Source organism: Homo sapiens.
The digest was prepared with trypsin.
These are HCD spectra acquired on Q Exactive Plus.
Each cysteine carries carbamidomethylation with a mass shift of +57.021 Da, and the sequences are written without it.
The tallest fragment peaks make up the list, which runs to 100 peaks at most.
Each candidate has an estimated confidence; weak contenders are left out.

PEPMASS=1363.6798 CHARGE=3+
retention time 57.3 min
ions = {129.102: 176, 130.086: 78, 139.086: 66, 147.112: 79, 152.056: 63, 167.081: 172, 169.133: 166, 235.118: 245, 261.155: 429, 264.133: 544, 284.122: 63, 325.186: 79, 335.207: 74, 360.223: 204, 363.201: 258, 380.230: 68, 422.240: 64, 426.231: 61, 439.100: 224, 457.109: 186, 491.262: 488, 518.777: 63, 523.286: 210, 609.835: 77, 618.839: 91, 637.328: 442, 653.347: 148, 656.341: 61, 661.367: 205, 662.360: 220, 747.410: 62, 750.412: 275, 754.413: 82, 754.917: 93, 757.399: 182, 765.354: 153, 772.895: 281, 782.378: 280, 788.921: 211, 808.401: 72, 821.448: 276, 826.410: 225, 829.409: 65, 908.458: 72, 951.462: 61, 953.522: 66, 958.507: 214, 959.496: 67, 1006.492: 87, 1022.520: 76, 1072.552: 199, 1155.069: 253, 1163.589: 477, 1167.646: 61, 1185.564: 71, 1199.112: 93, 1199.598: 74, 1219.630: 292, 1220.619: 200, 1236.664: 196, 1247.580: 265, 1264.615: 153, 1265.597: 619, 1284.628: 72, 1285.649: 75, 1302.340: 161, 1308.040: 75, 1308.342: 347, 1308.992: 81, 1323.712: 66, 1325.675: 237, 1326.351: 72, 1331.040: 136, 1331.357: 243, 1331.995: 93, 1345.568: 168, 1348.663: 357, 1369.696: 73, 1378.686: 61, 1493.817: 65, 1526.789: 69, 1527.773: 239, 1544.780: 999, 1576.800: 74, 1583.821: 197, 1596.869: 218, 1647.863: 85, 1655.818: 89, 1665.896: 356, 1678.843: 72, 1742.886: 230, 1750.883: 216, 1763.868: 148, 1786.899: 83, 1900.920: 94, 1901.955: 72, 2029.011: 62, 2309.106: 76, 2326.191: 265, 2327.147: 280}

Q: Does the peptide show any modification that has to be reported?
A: Yes. On the peptide: phosphorylation on S1.

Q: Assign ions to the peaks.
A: 129.102 [y1-H2O] | 130.086 [y1-NH3] | 147.112 [y1] | 167.081 [b2-H3PO4] | 235.118 [int. PH] | 261.155 [y2] | 264.133 [b3-H3PO4] | 325.186 [int. PVQ] | 360.223 [y3] | 363.201 [b4-H3PO4] | 422.240 [int. PPVQ] | 426.231 [int. PSLQ] | 491.262 [b5-H3PO4] | 523.286 [y4] | 618.839 [b12-H3PO4++] | 637.328 [y5] | 662.360 [b13-H3PO4++] | 747.410 [b15-H3PO4++] | 750.412 [y6] | 772.895 [y13++] | 821.448 [y7] | 958.507 [y8] | 1072.552 [y9] | 1155.069 [y20-NH3++] | 1163.589 [y20++] | 1236.664 [b12-H3PO4] | 1264.615 [b24-NH3++] | 1323.712 [b13-H3PO4] | 1325.675 [y24-H2O++] | 1348.663 [y11] | 1493.817 [b15-H3PO4] | 1544.780 [y13] | 1655.818 [y14-NH3] | 1665.896 [b17-H3PO4] | 1750.883 [y32++] | 1763.868 [b17] | 1900.920 [y16] | 2309.106 [y20-NH3]

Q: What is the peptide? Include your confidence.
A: S[Phospho]PPVQPHTPVTISLGTAPSLQNNQPVEFNHAINYVNK
Estimated confidence: 0.98